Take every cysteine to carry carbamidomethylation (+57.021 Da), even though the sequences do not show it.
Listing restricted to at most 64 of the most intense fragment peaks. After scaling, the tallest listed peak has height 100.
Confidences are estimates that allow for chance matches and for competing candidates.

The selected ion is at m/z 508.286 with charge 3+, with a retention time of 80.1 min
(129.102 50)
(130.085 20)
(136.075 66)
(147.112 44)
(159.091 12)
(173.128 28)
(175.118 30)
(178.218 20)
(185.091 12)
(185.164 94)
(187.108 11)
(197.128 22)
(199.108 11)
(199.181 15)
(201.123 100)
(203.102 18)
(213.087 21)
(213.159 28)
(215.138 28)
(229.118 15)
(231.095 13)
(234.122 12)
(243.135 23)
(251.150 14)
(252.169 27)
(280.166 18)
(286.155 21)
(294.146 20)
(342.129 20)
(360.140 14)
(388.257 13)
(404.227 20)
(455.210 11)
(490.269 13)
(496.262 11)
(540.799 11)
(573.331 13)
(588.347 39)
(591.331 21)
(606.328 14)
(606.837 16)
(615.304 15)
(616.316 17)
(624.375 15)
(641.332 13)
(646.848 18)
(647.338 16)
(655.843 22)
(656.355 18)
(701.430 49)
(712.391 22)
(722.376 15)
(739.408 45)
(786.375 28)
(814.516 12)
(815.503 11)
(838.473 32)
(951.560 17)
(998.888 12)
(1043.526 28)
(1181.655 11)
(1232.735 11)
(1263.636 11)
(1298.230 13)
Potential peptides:
1. VLETELVDHVLQK: 0.99
Modified residues: none; Formula: C68H115N17O22; Monoisotopic mass: 1521.8403 Da; Share of listed intensity explained: 36%; Protein's organism: Homo sapiens; Measured neutral mass: 1521.836 Da
Peaks accounted for: y1-H2O (129.102), y1-NH3 (130.085), y1 (147.112), a2 (185.164), b2 (213.159), int. ETE-H2O (342.129), int. ETE (360.140), y3 (388.257), y9^2 (540.799), y10^2 (591.331), y5 (624.375), y11-H2O^2 (646.848), y11-NH3^2 (647.338), y11^2 (655.843), y12^2 (712.391), y6-NH3 (722.376), y6 (739.408), y7 (838.473), y8 (951.560), y10 (1181.655)

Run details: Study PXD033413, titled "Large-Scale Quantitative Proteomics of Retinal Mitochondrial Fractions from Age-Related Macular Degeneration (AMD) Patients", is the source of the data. The sample is from Homo sapiens. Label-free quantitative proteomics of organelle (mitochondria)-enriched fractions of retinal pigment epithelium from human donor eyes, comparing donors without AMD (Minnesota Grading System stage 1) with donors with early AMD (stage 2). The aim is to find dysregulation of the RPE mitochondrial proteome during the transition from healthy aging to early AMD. Recorded for this sample: material: retinal pigment epithelium, organelle-enriched fraction; clinical group: early AMD (Minnesota Grading System stage 2). Proteins were proteolysed with trypsin. Instrument for these spectra: Orbitrap Fusion Lumos.